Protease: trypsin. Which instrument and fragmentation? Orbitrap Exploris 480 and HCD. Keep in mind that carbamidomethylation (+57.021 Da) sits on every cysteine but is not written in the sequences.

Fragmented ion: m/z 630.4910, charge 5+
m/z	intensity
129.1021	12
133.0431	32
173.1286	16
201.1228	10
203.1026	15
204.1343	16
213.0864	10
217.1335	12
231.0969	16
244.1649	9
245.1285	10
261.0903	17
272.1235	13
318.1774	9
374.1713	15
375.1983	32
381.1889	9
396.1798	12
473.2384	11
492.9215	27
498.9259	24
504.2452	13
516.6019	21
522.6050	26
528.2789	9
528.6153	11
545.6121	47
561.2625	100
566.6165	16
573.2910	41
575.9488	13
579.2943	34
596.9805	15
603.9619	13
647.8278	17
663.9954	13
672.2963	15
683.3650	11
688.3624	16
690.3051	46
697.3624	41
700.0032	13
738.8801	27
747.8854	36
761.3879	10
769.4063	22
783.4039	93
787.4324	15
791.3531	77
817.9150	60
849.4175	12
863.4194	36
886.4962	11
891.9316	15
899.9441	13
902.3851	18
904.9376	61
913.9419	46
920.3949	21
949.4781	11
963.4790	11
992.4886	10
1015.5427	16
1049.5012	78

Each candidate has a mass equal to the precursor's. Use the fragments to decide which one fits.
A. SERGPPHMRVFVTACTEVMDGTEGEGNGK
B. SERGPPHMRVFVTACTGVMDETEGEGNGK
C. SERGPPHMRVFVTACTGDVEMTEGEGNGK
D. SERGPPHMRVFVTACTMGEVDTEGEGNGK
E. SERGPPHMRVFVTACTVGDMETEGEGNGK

The peptide is SERGPPHMRVFVTACTVGDMETEGEGNGK (E). Matched b and y fragment ions: 18 for A, 19 for B, 20 for C, 18 for D and 22 for E.

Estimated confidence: high
What each peak is:
- y2, 204.1343
- y3, 318.1774
- y4, 375.1983
- y5, 504.2452
- y6, 561.2625
- y7, 690.3051
- y8, 791.3531
- y8^2, 396.1798
- y9, 920.3949
- b7^2, 381.1889
- b11^2, 647.8278
- b12^2, 697.3624
- b13^2, 747.8854
- b13^3, 498.9259
- b14^2, 783.4039
- b14^3, 522.6050
- b15^2, 863.4194
- b15^3, 575.9488
- b16^2, 913.9419
- b17^2, 963.4790
- b19^2, 1049.5012
- b19^3, 700.0032
- y1-H2O, 129.1021
- y7-H2O, 672.2963
- y9-H2O, 902.3851
- b12-H2O^2, 688.3624
- b13-H2O^2, 738.8801
- b16-H2O^2, 904.9376
- int(VT-CO), 173.1286
- int(VT), 201.1228
- int(ET-CO), 203.1026
- int(ET-H2O), 213.0864
- int(ET), 231.0969
- int(ME), 261.0903
- int(VGD), 272.1235
- imm. C(cam), 133.0431